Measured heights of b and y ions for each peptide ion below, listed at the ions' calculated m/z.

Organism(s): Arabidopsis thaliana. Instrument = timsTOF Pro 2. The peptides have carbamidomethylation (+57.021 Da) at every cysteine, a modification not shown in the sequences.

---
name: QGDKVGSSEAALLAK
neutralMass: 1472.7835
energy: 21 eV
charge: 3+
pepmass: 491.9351
mz: [429.209, 444.318, 480.225, 515.355, 586.392, 673.370, 715.435, 889.499]
I: [84, 34, 95, 100, 52, 89, 46, 52]
ion: ["b4", "y4", "b10²⁺", "y5", "y6", "y14²⁺", "y7", "y9"]

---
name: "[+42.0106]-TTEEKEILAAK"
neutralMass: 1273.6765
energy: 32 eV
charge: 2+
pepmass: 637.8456
mz: [218.150, 402.271, 515.355, 644.398, 873.420, 901.535, 986.504, 1030.578, 1057.541]
I: [67, 74, 100, 28, 64, 44, 58, 30, 62]
ion: ["y2", "y4", "y5", "y6", "b7", "y8", "b8", "y9", "b9"]

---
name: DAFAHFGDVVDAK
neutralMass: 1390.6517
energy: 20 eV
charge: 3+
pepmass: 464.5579
mz: [333.177, 432.245, 494.248, 529.767, 531.314, 603.301, 638.820, 689.304, 703.362, 850.430]
I: [16, 54, 59, 94, 50, 100, 74, 26, 17, 57]
ion: ["y3", "y4", "y9²⁺", "y10²⁺", "y5", "y11²⁺", "y12²⁺", "b6", "y7", "y8"]

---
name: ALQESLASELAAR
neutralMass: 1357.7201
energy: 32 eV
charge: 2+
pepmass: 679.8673
mz: [559.320, 642.346, 646.352, 713.383, 717.389, 830.473, 917.505, 1046.548, 1174.606]
I: [21, 71, 100, 24, 64, 84, 20, 51, 56]
ion: ["y5", "b6", "y6", "b7", "y7", "y8", "y9", "y10", "y11"]

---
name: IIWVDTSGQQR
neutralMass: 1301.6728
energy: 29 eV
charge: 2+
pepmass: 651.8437
mz: [413.255, 488.258, 676.337, 791.364, 890.433, 1076.512]
I: [59, 26, 38, 15, 11, 100]
ion: ["b3", "y4", "y6", "y7", "y8", "y9"]

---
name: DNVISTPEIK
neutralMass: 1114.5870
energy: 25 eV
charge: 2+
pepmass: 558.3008
mz: [230.077, 260.197, 329.146, 442.230, 486.292, 587.340, 674.372, 787.456, 886.524]
I: [61, 47, 77, 100, 83, 92, 74, 89, 49]
ion: ["b2", "y2", "b3", "b4", "y4", "y5", "y6", "y7", "y8"]